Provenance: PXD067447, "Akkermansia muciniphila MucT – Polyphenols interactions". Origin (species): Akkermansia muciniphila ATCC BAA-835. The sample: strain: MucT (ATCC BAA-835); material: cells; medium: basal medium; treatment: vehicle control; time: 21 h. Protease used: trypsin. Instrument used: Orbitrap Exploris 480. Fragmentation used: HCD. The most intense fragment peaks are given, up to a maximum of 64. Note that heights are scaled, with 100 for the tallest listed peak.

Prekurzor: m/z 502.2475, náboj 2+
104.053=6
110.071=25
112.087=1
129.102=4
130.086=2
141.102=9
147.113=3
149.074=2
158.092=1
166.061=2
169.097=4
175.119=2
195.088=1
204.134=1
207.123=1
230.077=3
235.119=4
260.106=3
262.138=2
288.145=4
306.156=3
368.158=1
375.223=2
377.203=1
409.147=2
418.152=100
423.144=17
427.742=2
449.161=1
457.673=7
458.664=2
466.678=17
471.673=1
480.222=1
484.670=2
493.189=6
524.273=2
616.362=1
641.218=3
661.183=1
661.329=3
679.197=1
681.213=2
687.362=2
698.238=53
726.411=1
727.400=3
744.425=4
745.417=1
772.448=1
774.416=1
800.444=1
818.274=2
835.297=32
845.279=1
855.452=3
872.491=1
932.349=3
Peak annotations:
147.113,y1
377.203,y3
524.273,y4
661.329,y5
774.416,y6
230.077,b2
480.222,b4
129.102,y1-H2O
130.086,y1-NH3
110.071,imm(H)
Top hit: DNLHFTEK 90%
PTMs: none; Chemical formula: C44H66N12O15; Share of listed intensity explained: 12%; Cleavages seen: 5 of 7; From protein: Lipolytic protein G-D-S-L family (Amuc_0022, B2UL80); Species: Akkermansia muciniphila; Order not shown by the fragments: D1-N2, T6-E7